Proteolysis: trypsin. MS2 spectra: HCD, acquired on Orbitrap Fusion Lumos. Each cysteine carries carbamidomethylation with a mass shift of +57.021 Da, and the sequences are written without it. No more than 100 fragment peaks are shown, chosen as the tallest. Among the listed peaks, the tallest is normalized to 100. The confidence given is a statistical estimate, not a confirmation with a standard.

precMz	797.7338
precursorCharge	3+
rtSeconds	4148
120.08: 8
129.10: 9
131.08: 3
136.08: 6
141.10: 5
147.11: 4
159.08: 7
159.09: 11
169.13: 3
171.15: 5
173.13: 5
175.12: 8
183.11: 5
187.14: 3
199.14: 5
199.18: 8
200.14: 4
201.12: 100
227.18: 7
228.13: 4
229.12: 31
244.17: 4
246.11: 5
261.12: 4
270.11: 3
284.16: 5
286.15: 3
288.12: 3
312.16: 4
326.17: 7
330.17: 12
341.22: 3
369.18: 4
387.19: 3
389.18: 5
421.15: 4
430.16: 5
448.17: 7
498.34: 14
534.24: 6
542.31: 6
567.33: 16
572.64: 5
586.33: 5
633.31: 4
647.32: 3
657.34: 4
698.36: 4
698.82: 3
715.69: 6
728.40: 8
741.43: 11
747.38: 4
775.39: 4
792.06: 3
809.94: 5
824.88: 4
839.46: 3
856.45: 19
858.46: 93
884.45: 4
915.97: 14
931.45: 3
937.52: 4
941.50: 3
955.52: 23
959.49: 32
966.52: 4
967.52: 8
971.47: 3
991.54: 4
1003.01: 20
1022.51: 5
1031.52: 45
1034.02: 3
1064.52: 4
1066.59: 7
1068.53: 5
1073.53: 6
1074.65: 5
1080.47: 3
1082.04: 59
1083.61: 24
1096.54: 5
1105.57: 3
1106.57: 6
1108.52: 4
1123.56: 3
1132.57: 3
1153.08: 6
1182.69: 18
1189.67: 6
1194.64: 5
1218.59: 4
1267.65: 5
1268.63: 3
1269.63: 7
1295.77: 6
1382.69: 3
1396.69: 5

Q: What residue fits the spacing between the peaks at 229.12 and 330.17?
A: The match is threonine (T): gap 101.05, residue mass 101.05.

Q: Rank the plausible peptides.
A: DITGSSDPYCIVKVDNEPIIR (0.99)

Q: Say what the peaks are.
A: 131.08 [internal TG-CO], 136.08 [imm Y], 159.08 [internal TG], 175.12 [y1], 199.18 [internal II-CO], 201.12 [a2], 227.18 [internal II], 229.12 [b2], 246.11 [internal TGS], 261.12 [internal PY], 312.16 [b3-H2O], 330.17 [b3], 369.18 [b4-H2O], 387.19 [b4], 421.15 [internal PYC], 498.34 [y4], 534.24 [internal PYCI], 542.31 [y9²⁺], 633.31 [internal PYCIV], 728.40 [y12²⁺], 741.43 [y6], 792.06 [parent-NH3³⁺], 809.94 [y13²⁺], 856.45 [y7], 858.46 [y14²⁺], 915.97 [y15²⁺], 955.52 [y8], 959.49 [y16²⁺], 1003.01 [y17²⁺], 1022.51 [y18-H2O²⁺], 1031.52 [y18²⁺], 1066.59 [y9-NH3], 1073.53 [y19-NH3²⁺], 1082.04 [y19²⁺], 1083.61 [y9], 1182.69 [y10], 1295.77 [y11]

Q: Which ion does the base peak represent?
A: The peak at m/z 201.12 is the ion a2, which here means the first 2 residues (DI), charge 1+, minus CO.

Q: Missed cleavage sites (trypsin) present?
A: Yes, 1: after K13.

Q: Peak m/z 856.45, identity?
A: m/z 856.45 is y7: the last 7 residues (DNEPIIR), charge 1+.